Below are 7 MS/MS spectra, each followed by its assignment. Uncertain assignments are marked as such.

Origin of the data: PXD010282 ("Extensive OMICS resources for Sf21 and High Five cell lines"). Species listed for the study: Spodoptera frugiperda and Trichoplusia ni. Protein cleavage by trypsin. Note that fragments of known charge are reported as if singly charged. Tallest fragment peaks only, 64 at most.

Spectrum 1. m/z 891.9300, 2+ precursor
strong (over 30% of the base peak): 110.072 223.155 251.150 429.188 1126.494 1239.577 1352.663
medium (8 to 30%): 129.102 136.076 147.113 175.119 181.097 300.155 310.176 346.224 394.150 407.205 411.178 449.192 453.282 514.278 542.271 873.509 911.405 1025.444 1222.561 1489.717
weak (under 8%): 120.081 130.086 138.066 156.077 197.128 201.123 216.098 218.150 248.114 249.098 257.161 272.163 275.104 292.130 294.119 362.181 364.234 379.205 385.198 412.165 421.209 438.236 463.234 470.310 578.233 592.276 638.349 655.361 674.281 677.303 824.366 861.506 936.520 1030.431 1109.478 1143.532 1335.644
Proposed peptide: YQHIITNSFVEC(cam)NR with an M+2 precursor [fairly high, 90%]
Bond coverage: 11 of 13
Measured neutral mass: 1781.845 Da (M+2 peak)
Residues the ladder does not order: Y1-Q2, C12-N13
Matched peaks: 1239.577 [y10], 429.188 [b3], 110.072 [H immonium], 1126.494 [y9], 1352.663 [y11], 223.155 [HI-CO internal], 251.150 [HI internal], 136.076 [Y immonium], 175.119 [y1], 1489.717 [y12], 1025.444 [y8], 542.271 [b4], 411.178 [b3-H2O], 911.405 [y7], 449.192 [y3], 1222.561 [y10-NH3], 514.278 [a4], 824.366 [y6], 578.233 [y4], 292.130 [b2], 412.165 [b3-NH3], 275.104 [b2-NH3], 1109.478 [y9-NH3], 677.303 [y5], 120.081 [F immonium], 655.361 [b5], 364.234 [HII internal], 379.205 [QHI internal], 1335.644 [y11-NH3], 216.098 [TN internal]

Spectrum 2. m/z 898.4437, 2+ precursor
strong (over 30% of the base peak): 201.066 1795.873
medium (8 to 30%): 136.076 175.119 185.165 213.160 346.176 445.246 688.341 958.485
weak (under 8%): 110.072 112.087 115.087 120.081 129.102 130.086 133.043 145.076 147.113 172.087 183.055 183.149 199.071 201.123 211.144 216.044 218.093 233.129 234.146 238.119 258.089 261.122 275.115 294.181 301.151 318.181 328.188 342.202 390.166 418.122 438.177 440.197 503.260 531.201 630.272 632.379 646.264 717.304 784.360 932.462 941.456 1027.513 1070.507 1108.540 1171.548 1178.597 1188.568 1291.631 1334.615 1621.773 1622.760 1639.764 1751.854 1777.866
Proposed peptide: (fo)-FGLVYTEGGRPPGFDR [low, 40%]; another sequence or form [low, 60%]
Measured neutral mass: 1794.873 Da
Matched peaks: 1795.873 [prec], 175.119 [y1], 346.176 [b3], 688.341 [y6], 136.076 [Y immonium], 958.485 [y9], 445.246 [b4], 1108.540 [b10], 318.181 [a3], 1334.615 [y12-NH3], 120.081 [F immonium], 941.456 [y9-NH3], 1621.773 [b15], 1171.548 [y11-NH3], 112.087 [R-NH3 immonium], 1188.568 [y11], 1070.507 [y10-NH3]

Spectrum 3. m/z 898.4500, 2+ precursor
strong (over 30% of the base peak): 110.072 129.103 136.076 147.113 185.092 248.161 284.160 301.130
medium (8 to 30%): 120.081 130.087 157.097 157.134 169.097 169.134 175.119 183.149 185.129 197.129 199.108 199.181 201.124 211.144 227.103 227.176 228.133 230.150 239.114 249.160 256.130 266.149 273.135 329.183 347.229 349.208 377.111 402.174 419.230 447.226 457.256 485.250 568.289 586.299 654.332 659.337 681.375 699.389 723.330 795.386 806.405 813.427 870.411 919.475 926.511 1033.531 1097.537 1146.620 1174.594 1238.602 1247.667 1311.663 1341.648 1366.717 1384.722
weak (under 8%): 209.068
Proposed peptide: AIYHTLNLFNM(ox)DVTK [fairly high, 90%]
Bond coverage: 10 of 14
Measured neutral mass: 1794.885 Da
Residues the ladder does not order: A1-I2, Y3-H4, N10-D12
Matched peaks: 110.072 [H immonium], 129.103 [y1-H2O], 136.076 [Y immonium], 147.113 [y1], 248.161 [y2], 301.130 [YH internal], 130.087 [y1-NH3], 586.299 [b5], 1247.667 [y11-CH4SO], 157.134 [a2], 120.081 [F immonium], 485.250 [b4], 185.129 [b2], 926.511 [b8], 273.135 [YH-CO internal], 457.256 [a4], 239.114 [HT internal], 806.405 [y7-CH4SO], 1146.620 [y10-CH4SO], 813.427 [b7], 1033.531 [y9-CH4SO], 1311.663 [y11], 201.124 [VT internal], 347.229 [y3], 230.150 [y2-H2O], 568.289 [b5-H2O], 659.337 [y6-CH4SO], 402.174 [YHT internal], 870.411 [y7], 681.375 [b6-H2O], 228.133 [LN internal], 1097.537 [y9], 377.111 [NM(ox)D internal], 723.330 [y6], 1384.722 [y12-CH4SO], 699.389 [b6], 329.183 [TLN internal]

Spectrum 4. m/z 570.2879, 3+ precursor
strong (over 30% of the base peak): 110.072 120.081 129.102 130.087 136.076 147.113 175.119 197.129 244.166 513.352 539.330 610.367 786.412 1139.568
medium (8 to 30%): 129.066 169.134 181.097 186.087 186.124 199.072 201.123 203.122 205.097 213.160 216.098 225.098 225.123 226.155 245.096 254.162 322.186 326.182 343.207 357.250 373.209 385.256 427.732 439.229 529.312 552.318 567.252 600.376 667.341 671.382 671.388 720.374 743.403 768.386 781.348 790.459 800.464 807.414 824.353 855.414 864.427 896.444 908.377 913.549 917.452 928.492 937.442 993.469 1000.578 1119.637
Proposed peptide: LAHQGYGQPM(ox)APVPAR [medium, 65%]; another sequence or form [very low, 35%]
Measured neutral mass: 1707.842 Da
Matched peaks: 110.072 [H immonium], 175.119 [y1], 539.330 [y5], 136.076 [Y immonium], 610.367 [y6], 343.207 [y3], 855.414 [b8], 790.459 [y8-CH4SO], 326.182 [y3-NH3], 322.186 [b3], 427.732 [y8^2]

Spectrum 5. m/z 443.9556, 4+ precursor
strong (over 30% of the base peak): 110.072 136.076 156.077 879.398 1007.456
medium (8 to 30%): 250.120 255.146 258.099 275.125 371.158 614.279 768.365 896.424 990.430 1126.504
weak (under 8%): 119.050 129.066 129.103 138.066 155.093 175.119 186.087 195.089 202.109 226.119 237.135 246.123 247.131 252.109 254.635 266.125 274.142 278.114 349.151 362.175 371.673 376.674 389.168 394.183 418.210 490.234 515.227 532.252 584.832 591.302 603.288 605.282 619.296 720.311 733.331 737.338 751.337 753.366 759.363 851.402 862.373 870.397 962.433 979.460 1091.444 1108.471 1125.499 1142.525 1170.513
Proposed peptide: HHNPQHQQYANYVH [high, 99%]
Bond coverage: 11 of 13
Measured neutral mass: 1771.793 Da
Cleavage: one end was not made by the enzyme
Residues the ladder does not order: P4-Q5
Matched peaks: 136.076 [Y immonium], 110.072 [H immonium], 156.077 [y1], 879.398 [b7], 1007.456 [b8], 275.125 [b2], 371.158 [b3-H2O], 255.146 [y2], 250.120 [NY-CO internal], 614.279 [b5], 990.430 [b8-NH3], 389.168 [b3], 349.151 [YAN internal], 532.252 [y4], 979.460 [a8], 278.114 [NY internal], 862.373 [b7-NH3], 186.087 [AN internal], 266.125 [QH internal], 751.337 [b6], 851.402 [a7], 418.210 [y3], 619.296 [PQHQQ internal], 1142.525 [a9], 1170.513 [b9], 603.288 [y5], 237.135 [y2-H2O], 733.331 [b6-H2O], 195.089 [b3^2], 515.227 [y4-NH3], 247.131 [a2], 252.109 [HN internal], 394.183 [QHQ internal], 226.119 [PQ internal], 138.066 [b2^2]

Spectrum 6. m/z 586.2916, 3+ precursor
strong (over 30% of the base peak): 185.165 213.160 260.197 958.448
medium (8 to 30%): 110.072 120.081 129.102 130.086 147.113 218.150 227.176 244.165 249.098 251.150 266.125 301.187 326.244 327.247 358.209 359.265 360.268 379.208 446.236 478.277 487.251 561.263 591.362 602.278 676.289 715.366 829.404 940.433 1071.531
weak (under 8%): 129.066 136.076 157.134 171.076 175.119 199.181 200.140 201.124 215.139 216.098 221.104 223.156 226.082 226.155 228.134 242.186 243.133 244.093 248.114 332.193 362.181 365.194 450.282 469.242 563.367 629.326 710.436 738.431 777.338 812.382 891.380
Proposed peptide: LVQHLFQNTDN(deam)NNAK [fairly high, 90%]; LVQHLFQNTDNN(deam)NAK [very low, 5%]
Localization is not certain.
Bond coverage: 12 of 14
Measured neutral mass: 1755.853 Da
Residues the ladder does not order: L1-V2, Q3-H4
Matched peaks for the first candidate: 185.165 [a2], 213.160 [b2], 147.113 [y1], 129.102 [y1-H2O], 110.072 [H immonium], 561.263 [y5], 120.081 [F immonium], 446.236 [y4], 676.289 [y6], 478.277 [b4], 218.150 [y2], 130.086 [y1-NH3], 591.362 [b5], 379.208 [QHL internal], 365.194 [VQH internal], 738.431 [b6], 710.436 [a6], 450.282 [a4], 332.193 [y3], 200.140 [y2-H2O], 777.338 [y7], 563.367 [a5], 201.124 [y2-NH3], 891.380 [y8]

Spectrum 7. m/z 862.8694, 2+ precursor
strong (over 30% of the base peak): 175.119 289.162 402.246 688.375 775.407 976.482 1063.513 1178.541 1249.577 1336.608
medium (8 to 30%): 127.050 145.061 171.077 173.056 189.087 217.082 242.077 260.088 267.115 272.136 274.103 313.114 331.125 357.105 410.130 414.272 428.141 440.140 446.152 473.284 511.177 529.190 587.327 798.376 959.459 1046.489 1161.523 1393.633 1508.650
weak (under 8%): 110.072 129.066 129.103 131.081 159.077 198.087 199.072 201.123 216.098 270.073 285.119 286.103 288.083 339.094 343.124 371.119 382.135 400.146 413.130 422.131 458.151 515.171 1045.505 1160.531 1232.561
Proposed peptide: TDN(deam)GSADSNSSTNALNR [medium, 75%]; another sequence or form [very low, 25%]
Measured neutral mass: 1723.724 Da
Matched peaks: 1063.513 [y10], 1178.541 [y11], 1249.577 [y12], 976.482 [y9], 775.407 [y7], 289.162 [y2], 175.119 [y1], 402.246 [y3], 1336.608 [y13], 688.375 [y6], 145.061 [GS internal], 473.284 [y4], 217.082 [b2], 587.327 [y5], 1046.489 [y10-NH3], 189.087 [a2], 1161.523 [y11-NH3], 242.077 [N(deam)GS-H2O internal], 260.088 [N(deam)GS internal], 1393.633 [y14], 1508.650 [y15], 173.056 [N(deam)G internal], 127.050 [GS-H2O internal], 272.136 [y2-NH3], 959.459 [y9-NH3], 274.103 [SAD internal], 529.190 [b6-H2O], 331.125 [N(deam)GSA internal], 159.077 [SA internal], 1232.561 [y12-NH3], 288.083 [DN(deam)G internal], 458.151 [b5-H2O], 199.072 [b2-H2O], 371.119 [b4-H2O], 216.098 [TN internal], 1160.531 [y11-H2O], 198.087 [TN-H2O internal], 1045.505 [y10-H2O], 131.081 [SA-CO internal]